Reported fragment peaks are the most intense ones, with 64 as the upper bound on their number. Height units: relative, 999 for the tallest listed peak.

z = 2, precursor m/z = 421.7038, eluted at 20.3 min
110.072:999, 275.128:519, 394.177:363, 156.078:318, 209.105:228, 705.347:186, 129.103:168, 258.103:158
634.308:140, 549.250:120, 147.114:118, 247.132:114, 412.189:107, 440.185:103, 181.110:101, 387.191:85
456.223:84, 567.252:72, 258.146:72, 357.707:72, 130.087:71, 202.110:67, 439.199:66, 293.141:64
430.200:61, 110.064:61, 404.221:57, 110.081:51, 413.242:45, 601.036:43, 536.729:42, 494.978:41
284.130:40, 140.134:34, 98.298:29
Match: HATEQEK
Estimated probability: 0.98
Other candidates: none found
Mods: none; Precursor error: +0.1 ppm; Intensity explained: 63%; From protein: Dolichyl-diphosphooligosaccharide--protein glycosyltransferase subunit STT3B (STT3B, Q8TCJ2); Residues: 520-526; Neutral mass: 841.393 Da
Assigned peaks: 110.07 Imm-H, 129.10 y1-H2O, 130.09 y1-NH3, 147.11 y1, 181.11 a2, 209.11 b2, 258.15 y2-H2O, 275.13 b5-H2O++, 284.13 b5++, 387.19 y3-NH3, 404.22 y3, 430.20 internal ATEQ, 439.20 b4, 549.25 b5-H2O, 567.25 b5, 634.31 y5, 705.35 y6

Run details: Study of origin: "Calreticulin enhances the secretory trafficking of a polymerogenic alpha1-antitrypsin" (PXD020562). The analysed material came from Homo sapiens. The proteins had been digested by trypsin. For these spectra the fragmentation method was HCD.